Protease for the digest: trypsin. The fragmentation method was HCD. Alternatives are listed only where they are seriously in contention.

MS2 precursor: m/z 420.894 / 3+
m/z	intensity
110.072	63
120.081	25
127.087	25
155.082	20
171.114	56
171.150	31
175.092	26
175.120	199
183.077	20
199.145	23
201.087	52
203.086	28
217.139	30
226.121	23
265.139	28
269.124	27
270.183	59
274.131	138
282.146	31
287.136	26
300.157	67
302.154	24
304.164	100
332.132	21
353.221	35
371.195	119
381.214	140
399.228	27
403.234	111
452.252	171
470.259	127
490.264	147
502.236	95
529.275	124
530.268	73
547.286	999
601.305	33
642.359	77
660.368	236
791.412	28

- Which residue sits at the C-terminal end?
  The residue is arginine (R).

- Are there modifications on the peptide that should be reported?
  No.

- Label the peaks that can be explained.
  175.12 -> y1 | 304.16 -> y2 | 403.23 -> y3 | 490.26 -> y4 | 547.29 -> y5 | 660.37 -> y6 | 791.41 -> y7 | 201.09 -> b2 | 300.16 -> b3 | 399.23 -> b4 | 470.26 -> b5 | 601.31 -> b6 | 287.14 -> y2-17 | 529.28 -> y5-18 | 265.14 -> y5-18^2 | 642.36 -> y6-18 | 183.08 -> b2-18 | 282.15 -> b3-18 | 381.21 -> b4-18 | 452.25 -> b5-18 | 171.11 -> int(AV) | 171.15 -> int(VV-28) | 175.09 -> int(AM-28) | 199.15 -> int(VV) | 203.09 -> int(AM) | 270.18 -> int(AVV) | 302.15 -> int(VAM)

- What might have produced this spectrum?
  EAVVAMIGSVER
P(correct): 0.99

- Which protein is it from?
  Pleckstrin homology domain-containing family G member 5 (PLEKHG5, O94827), residues 509 to 520.